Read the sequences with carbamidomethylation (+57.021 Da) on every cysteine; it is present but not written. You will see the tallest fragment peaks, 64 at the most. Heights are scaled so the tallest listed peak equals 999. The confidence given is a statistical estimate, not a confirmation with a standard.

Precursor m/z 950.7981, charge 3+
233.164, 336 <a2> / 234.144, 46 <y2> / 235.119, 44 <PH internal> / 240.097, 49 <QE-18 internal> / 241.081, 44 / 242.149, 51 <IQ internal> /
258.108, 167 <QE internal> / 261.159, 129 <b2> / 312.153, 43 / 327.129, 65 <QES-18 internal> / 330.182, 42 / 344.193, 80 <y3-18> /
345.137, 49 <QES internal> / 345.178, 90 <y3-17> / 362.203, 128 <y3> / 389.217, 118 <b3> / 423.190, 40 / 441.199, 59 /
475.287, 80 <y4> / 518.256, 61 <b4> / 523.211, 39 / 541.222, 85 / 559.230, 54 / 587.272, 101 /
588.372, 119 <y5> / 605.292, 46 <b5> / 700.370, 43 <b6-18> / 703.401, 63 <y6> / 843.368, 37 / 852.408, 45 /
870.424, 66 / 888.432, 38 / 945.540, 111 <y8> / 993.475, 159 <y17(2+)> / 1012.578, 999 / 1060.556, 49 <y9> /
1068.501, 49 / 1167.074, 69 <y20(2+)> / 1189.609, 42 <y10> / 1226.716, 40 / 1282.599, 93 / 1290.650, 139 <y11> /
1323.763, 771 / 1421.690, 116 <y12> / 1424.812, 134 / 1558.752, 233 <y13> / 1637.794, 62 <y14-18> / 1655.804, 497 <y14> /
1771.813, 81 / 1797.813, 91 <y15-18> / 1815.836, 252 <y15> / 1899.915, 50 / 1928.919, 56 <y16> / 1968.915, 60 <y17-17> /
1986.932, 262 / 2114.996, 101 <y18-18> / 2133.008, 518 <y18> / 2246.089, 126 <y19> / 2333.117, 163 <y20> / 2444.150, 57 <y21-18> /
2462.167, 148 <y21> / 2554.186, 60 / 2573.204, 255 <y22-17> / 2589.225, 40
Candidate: FIQESIFGICPHMTEDNKDLIQSK - 0.99
Mods: only the fixed ones
Chemical formula: C125H196N32O40S2
Precursor error: -0.1 ppm
Matched intensity: 61%

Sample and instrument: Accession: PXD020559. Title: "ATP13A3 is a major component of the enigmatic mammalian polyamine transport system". Derived from Cricetulus griseus. The study asks why mutant Chinese hamster ovary cells (CHO-MG) take up less polyamine and resist the polyamine synthesis inhibitor MGBG. Label-free membrane proteomics compared four biological replicates each of wild-type CHO and CHO-MG cells, alongside genome sequencing and knockdown or complementation of ATP13A3. Sample conditions: strain: CHO cells; material: cells; extract: membrane fraction. Cleaved with trypsin. The experiment used Q Exactive HF as its mass spectrometer. Fragments with a clear isotope pattern were recalculated as singly charged ions.